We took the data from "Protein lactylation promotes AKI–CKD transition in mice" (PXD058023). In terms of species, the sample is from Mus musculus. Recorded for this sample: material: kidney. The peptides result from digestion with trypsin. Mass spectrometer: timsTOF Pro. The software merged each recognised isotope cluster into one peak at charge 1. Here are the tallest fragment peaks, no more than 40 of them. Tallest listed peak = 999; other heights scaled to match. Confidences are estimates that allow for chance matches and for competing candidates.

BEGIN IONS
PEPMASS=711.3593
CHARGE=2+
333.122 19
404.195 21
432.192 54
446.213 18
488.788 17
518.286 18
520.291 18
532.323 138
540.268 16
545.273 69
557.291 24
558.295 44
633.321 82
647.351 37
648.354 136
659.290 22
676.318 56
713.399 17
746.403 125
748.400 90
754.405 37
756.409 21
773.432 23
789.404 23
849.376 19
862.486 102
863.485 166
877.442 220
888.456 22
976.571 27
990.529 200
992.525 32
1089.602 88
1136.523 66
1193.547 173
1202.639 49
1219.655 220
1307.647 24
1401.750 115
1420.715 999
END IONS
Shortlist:
1. SMNVLMLDEK[+86.0368]R - 90%
PTMs: hydroxyisobutyrylation on K10; Formula: C59H104N16O20S2; Precursor mass error: -1.0 ppm; Intensity explained: 27%; Cleavages seen: 6 of 10; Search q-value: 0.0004; From protein: Glycine amidinotransferase, mitochondrial (Gatm, Q9D964); Cleavage: one end was not made by the enzyme; Residues the ladder does not order: S1-N3, E9-R11
Annotation:
* 877.442 = y6
* 990.529 = y7
* 746.403 = y5
* 1089.602 = y8
* 633.321 = y4
* 545.273 = b5
* 676.318 = b6
* 432.192 = b4
* 789.404 = b7
* 659.290 = b6-NH3
* 404.195 = a4
* 333.122 = b3
* 518.286 = y3